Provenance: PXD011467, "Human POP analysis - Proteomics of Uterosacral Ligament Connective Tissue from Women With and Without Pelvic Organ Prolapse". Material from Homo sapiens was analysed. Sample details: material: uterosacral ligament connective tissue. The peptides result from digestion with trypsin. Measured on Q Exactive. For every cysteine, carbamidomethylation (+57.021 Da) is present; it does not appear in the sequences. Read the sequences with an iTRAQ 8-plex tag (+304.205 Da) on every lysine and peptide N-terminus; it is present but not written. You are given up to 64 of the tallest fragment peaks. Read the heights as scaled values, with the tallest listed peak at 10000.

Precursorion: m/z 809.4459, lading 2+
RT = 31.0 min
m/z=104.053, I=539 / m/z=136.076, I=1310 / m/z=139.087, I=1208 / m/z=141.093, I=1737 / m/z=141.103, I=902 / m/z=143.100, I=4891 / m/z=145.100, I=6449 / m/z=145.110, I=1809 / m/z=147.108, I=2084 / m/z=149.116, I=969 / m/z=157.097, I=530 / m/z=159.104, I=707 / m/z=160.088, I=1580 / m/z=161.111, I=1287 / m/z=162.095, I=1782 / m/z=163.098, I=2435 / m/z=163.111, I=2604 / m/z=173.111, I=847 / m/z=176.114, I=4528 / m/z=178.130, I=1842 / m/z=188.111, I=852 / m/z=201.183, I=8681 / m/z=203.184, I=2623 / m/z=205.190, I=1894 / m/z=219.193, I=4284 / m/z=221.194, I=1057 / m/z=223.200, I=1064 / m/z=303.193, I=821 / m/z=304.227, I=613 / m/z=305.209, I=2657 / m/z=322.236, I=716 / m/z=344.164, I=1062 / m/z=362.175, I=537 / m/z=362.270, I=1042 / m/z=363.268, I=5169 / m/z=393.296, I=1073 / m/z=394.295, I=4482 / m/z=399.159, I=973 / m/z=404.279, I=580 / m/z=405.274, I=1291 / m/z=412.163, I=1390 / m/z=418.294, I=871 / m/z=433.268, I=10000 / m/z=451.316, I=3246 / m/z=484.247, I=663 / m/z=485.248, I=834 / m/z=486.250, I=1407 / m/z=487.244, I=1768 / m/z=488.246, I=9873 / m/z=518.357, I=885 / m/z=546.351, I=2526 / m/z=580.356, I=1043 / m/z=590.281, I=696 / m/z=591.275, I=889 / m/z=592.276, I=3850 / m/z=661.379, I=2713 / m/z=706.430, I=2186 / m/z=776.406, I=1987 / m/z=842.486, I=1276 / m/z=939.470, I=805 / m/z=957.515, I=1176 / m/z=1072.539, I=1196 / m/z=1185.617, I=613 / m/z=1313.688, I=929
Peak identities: 451.316 y1, 580.356 y2, 842.486 y4, 957.515 y5, 1072.539 y6, 1185.617 y7, 433.268 b1, 546.351 b2, 661.379 b3, 776.406 b4, 939.470 b5, 405.274 a1, 518.357 a2, 136.076 imm(Y), 305.209 whole tag
Putative peptide: QIN[+0.9840]DYVEK
Posterior probability: 99%
Modified residues: deamidation on N3
Precursor mass error: -6.1 ppm
Explained intensity: 24%
Cleavages seen: 7 of 7
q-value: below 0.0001
Organism: Homo sapiens
Measured neutral mass: 1616.877 Da
Order not shown by the fragments: none